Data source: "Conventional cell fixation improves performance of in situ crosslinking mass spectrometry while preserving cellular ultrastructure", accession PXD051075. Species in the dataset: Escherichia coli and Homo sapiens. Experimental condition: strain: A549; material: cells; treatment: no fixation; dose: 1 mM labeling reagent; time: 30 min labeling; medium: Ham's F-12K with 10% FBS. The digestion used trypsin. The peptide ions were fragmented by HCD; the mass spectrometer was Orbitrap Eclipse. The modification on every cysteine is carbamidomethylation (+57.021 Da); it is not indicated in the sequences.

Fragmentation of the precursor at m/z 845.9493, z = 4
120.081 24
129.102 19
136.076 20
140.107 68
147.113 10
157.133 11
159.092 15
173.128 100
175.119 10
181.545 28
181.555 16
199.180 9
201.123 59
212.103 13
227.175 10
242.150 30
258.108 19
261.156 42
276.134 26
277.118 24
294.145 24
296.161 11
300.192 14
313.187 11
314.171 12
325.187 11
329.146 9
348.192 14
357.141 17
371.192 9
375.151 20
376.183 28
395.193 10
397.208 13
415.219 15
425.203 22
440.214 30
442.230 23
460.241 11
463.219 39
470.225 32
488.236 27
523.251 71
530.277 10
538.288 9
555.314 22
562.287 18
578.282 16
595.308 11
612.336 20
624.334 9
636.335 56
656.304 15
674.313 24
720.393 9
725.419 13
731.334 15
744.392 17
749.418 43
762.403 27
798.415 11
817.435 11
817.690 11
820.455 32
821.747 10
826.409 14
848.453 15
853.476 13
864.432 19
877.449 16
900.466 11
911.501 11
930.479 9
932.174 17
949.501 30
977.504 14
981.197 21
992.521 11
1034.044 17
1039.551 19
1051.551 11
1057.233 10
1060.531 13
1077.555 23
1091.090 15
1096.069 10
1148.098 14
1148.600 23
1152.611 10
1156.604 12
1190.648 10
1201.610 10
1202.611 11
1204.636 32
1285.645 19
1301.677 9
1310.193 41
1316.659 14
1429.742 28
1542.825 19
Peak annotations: y1 +K = 147.113; y2 +N = 261.156; y3 +D = 376.183; y4 +F = 523.251; y5 +I = 636.335; y6 +L = 749.418; y7 +A = 820.455; y8 +E = 949.501; y9 +Q = 1077.555; y10 +I = 1190.648; y16 2+ = 977.504; y17 2+ +L = 1034.044; y19 2+ +DL = 1148.098; y20 2+ +L = 1204.636; y22 2+ +PN = 1310.193; b2 +SI = 201.123; b3 +V = 300.192; b4 +D = 415.219; b5 +Y = 578.282; b6 +K(prop) = 762.403; b10 = 1201.610; b18 2+ = 1096.069; b19 2+ +I = 1152.611; y1-H2O = 129.102; y9-NH3 = 1060.531; y9-H2O 2+ = 530.277; y22-NH3 2+ = 1301.677; b4-H2O = 397.208; b6-H2O = 744.392; a2 = 173.128; int(LL-CO) = 199.180; int(PN) = 212.103; int(LL) = 227.175; int(QL) = 242.150; int(EQ) = 258.108; int(EAL-H2O) = 296.161; int(EAL) = 314.171; int(PNL) = 325.187; int(QEA) = 329.146; int(YK(prop)) = 348.192; int(LEQ) = 371.192; int(PNLD) = 440.214; int(IQEA) = 442.230; int(DYK(prop)) = 463.219; int(VDYK(prop)) = 562.287; immonium F = 120.081; immonium Y = 136.076; y19 2+ isotope = 1148.600; b10 isotope = 1202.611
ID: SIVDYK(prop)PNLDLLEQQHQLIQEALIFDNK
Posterior probability: 90%
Other candidates: none found
Modifications: propionylation on K6
Chemical formula: C153H242N38O48
Theoretical neutral mass: 3379.7664 Da
Explained intensity: 57%
Bonds covered: 20 of 27
Protein: Alpha-actinin-4 (ACTN4, O43707)
Residues: 696-723
Precursor neutral mass: 3379.768 Da